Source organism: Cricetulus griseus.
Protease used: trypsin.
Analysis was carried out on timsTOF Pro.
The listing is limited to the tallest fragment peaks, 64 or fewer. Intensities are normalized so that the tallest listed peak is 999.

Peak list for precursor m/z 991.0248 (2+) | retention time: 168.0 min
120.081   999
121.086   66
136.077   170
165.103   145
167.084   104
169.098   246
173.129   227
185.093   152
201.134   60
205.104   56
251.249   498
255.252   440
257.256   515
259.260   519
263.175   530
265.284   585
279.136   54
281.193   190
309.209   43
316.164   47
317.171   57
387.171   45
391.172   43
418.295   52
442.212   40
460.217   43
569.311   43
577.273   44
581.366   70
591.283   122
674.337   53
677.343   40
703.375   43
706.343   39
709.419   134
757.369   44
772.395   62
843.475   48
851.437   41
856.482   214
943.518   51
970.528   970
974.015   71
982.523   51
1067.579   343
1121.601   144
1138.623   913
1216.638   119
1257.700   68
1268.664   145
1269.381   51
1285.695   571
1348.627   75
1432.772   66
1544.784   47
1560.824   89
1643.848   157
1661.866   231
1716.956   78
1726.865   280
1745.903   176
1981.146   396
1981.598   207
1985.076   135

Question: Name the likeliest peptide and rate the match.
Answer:
1) (+304.21)-LYQFNPAFFQTTVT | 99%

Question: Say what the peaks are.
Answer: F immonium (120.081); F immonium isotope (121.086); Y immonium (136.077); internal-PA (169.098); internal-PAF (316.164); b1 (418.295); b2 (581.366); b3 (709.419); b4 (856.482); b5 (970.528); precursor-NH3++ (982.523); b6 (1067.579); b7-NH3 (1121.601); b7 (1138.623); a8 (1257.700); b8-NH3 (1268.664); b8 (1285.695); b9 (1432.772); b10 (1560.824); b11-H2O (1643.848); b11 (1661.866); b12-NH3 (1745.903)

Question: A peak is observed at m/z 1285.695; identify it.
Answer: m/z 1285.695 = b8; the first 8 residues (LYQFNPAF), charge 1+.

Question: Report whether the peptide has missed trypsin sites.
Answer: No.

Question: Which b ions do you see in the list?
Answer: b1, b2, b3, b4, b5, b6, b7, b8, b9, b10 and b11.